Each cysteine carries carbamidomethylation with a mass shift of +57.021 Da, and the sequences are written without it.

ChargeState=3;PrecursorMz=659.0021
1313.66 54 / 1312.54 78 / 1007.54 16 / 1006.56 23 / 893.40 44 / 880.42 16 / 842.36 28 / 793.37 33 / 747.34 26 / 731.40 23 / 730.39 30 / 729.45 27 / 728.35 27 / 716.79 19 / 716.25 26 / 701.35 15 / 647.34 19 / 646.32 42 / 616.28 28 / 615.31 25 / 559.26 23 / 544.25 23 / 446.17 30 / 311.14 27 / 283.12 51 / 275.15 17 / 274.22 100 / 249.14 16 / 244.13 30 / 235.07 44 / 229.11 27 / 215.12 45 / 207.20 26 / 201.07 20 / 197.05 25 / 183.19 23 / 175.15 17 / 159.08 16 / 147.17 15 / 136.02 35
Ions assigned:
m/z 175.15: y1 +R
m/z 274.22: y2 +V
m/z 446.17: y4 +GD
m/z 559.26: y5 +I
m/z 646.32: y6 +S
m/z 793.37: y7 +F
m/z 880.42: y8 +S
m/z 1312.54: y12
m/z 229.11: b2 +LD
m/z 215.12: b4^2 +VT
m/z 311.14: b3-NH3
m/z 842.36: b16-H2O^2
m/z 201.07: a2
m/z 716.79: y13-NH3^2 or y13-H2O^2
m/z 647.34: y6 M+1
m/z 1313.66: y12 M+1
Candidate sequences: {"LDVTPHPFTSSFSIGDVR": "almost certain"}
Modifications: none
Formula: C89H135N23O28
Monoisotopic mass: 1973.9847 Da
Mass error: -0.1 ppm
Bond coverage: 10 of 17
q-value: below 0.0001
Source protein: Metal-dependent carboxypeptidase (Tery_3995, Q10XK6)
Residues: 233-250
Precursor neutral mass: 1973.984 Da

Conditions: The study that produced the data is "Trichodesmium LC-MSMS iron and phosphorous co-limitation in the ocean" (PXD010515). Organism(s): Trichodesmium erythraeum IMS101. Sample details: strain: IMS101. Digestion: trypsin. Run on Orbitrap Fusion. Fragment tolerance: 0.5 m/z.